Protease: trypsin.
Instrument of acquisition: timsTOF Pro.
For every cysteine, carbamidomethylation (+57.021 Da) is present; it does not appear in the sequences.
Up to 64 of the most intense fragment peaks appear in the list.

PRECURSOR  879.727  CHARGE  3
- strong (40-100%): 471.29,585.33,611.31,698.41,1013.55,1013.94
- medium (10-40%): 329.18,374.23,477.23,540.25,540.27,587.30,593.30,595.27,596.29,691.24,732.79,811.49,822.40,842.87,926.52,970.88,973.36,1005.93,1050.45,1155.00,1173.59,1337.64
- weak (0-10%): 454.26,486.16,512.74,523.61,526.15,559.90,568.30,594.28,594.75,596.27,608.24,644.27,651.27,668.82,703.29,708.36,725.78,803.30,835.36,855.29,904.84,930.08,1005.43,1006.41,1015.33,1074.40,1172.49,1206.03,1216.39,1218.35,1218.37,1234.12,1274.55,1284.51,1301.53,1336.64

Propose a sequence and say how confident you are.
NLTPNAPNMCGMYCSDLLNPNLK - firm

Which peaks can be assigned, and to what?
y3+	374.23
y4+	471.29
y5+	585.33
y6+	698.41
y7+	811.49
y8+	926.52
y9+	1013.55
y10+	1173.59
y10++	587.30
y11+	1336.64
y11++	668.82
y14++	842.87
y17++	1013.94
y20++	1155.00
b3+	329.18
b5+	540.27
b6+	611.31
b7+	708.36
b8+	822.40
b12+	1301.53
y4-NH3+	454.26
y5-NH3+	568.30
y17-NH3++	1005.43
b6-H2O+	593.30
b6-NH3+	594.28
b12-NH3+	1284.51
y17-NH3++ iso1	1005.93
y11+ iso1	1337.64

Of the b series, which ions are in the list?
b3, b5, b6, b7, b8 and b12.